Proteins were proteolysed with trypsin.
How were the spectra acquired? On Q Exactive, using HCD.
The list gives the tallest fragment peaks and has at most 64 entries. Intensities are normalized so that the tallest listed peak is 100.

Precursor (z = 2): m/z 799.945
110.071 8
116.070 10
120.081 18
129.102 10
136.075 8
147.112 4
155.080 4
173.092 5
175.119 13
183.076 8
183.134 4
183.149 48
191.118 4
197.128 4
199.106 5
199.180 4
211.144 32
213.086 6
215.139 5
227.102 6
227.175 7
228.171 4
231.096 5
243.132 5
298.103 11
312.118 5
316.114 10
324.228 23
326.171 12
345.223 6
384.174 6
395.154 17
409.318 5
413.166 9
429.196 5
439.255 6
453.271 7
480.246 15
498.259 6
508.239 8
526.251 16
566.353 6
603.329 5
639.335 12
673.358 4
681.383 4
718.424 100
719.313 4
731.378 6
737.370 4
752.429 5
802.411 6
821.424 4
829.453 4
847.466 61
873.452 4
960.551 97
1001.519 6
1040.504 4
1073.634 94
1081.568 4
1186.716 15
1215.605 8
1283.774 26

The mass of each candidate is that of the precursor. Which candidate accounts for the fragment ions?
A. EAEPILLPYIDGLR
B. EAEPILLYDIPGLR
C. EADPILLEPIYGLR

C - EADPILLEPIYGLR. b and y ions that find a matching peak: 2 for A, 2 for B and 12 for C.

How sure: 0.99
Interpreted peaks: 136.075 [imm. Y]; 173.092 [a2]; 175.119 [y1]; 183.076 [b2-H2O]; 183.149 [int PI-CO]; 199.106 [int EP-CO]; 199.180 [int IL-CO]; 211.144 [int PI]; 213.086 [int DP]; 215.139 [int LE-CO]; 227.102 [int EP]; 227.175 [int IL]; 243.132 [int LE]; 298.103 [b3-H2O]; 316.114 [b3]; 324.228 [int PIL]; 326.171 [int DPI]; 345.223 [y3]; 395.154 [b4-H2O]; 413.166 [b4]; 439.255 [int DPIL]; 453.271 [int LLEP]; 498.259 [a5]; 508.239 [b5-H2O]; 526.251 [b5]; 566.353 [int PILLE]; 639.335 [b6]; 718.424 [y6]; 829.453 [y7-H2O]; 847.466 [y7]; 960.551 [y8]; 1073.634 [y9]; 1186.716 [y10]; 1283.774 [y11]